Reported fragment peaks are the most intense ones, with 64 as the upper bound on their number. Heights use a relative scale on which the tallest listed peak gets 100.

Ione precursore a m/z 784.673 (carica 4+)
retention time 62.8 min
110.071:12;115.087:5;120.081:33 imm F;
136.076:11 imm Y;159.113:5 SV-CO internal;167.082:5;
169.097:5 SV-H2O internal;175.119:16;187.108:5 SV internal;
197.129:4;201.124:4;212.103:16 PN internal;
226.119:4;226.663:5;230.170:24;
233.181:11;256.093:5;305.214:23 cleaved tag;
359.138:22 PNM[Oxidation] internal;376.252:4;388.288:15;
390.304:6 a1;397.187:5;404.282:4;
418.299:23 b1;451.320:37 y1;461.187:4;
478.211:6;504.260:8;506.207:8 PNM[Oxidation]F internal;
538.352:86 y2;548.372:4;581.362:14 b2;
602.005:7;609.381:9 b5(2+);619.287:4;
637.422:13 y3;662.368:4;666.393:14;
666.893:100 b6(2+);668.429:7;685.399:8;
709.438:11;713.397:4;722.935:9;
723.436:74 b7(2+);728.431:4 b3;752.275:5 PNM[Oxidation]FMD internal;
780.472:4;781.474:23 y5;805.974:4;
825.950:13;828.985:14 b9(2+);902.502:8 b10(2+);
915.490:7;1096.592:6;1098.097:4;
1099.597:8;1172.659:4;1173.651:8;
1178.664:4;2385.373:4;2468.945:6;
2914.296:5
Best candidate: [TMTpro]-IYFGK[TMTpro]DIPNM[Oxidation]FMDSAGSVSK[TMTpro], probability 0.90; alternatively [TMTpro]-IYFGK[TMTpro]DIPNMFM[Oxidation]DSAGSVSK[TMTpro], probability 0.05
The peaks do not settle the modification site.
Chemical formula: C123[13C]21H226N26[15N]6O40S2; Explained intensity: 65%; Backbone bonds with an ion: 12 of 19; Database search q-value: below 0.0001; Protein: Erlin-2 (ERLIN2, O94905); Position in protein: 295-314; Organism: Homo sapiens; Neutral mass: 3134.663 Da

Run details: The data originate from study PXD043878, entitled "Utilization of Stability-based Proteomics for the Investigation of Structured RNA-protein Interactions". Species sampled: Homo sapiens. Experimental condition: strain: LNCaP; material: nuclear lysate. The digestion used trypsin. The spectra come from Orbitrap Exploris 480, and fragmentation was by HCD.